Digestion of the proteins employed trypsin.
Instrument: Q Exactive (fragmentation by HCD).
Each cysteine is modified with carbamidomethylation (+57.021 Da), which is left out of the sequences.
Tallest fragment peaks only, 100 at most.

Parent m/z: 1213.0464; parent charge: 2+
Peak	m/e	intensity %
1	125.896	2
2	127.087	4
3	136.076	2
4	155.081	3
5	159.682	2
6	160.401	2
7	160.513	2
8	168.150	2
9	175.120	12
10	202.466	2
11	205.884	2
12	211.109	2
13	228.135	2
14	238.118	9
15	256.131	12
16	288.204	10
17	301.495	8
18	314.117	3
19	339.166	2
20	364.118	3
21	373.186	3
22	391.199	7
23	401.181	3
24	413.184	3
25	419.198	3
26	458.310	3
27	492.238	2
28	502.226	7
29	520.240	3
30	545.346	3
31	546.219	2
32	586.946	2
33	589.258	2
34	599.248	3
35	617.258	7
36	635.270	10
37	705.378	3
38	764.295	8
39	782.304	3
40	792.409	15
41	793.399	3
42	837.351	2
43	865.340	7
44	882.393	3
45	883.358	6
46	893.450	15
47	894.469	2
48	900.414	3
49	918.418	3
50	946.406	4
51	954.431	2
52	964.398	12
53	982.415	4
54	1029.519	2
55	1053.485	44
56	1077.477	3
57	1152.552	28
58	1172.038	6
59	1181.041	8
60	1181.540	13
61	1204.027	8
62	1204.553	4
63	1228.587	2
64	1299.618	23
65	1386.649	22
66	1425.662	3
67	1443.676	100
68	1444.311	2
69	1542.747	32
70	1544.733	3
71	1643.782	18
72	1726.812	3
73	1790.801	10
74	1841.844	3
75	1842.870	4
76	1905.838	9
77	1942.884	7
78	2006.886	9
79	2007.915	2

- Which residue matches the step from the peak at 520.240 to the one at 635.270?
  The gap comes to 115.030. The residue that fits is aspartate (D), residue mass 115.027.

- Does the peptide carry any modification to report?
  Reportable modification: yes; oxidation on M7.

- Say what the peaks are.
  175.120: y1 +R
288.204: y2 +L
458.310: y4 +GI
545.346: y5 +S
705.378: y6 +C
792.409: y7 +S
893.450: y8 +T
1053.485: y9 +C
1152.552: y10 +V
1299.618: y11 +F
1386.649: y12 +S
1443.676: y13 +G
1542.747: y14 +V
1643.782: y15 +T
1790.801: y16 +M(ox)
1905.838: y17 +D
2006.886: y18 +T
155.081: b2 +GP
256.131: b3 +T
419.198: b4 +Y
520.240: b5 +T
635.270: b6 +D
782.304: b7 +M(ox)
883.358: b8 +T
982.415: b9 +V
1425.662: y13-H2O
238.118: b3-H2O
401.181: b4-H2O
502.226: b5-H2O
617.258: b6-H2O
764.295: b7-H2O
865.340: b8-H2O
918.418: b9-CH4SO
964.398: b9-H2O
127.087: a2
228.135: a3
391.199: a4
954.431: a9
1181.041: parent-CH4SO 2+
1204.027: parent-H2O 2+
1204.553: parent-NH3 2+
364.118: int TDM(ox)
136.076: imm. Y
1181.540: parent-CH4SO 2+ M+1

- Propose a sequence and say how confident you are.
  {"GPTYTDM(ox)TVGSFVCTSCSGILR": "99%"}

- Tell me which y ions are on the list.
  y1, y2, y4, y5, y6, y7, y8, y9, y10, y11, y12, y13, y14, y15, y16, y17 and y18.

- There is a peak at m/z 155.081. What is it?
  It is b2 at m/z 155.081: the first 2 residues (GP), charge 1+.

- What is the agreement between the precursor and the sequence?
  Since the calculated m/z is 1213.0453, the error works out to +0.9 ppm.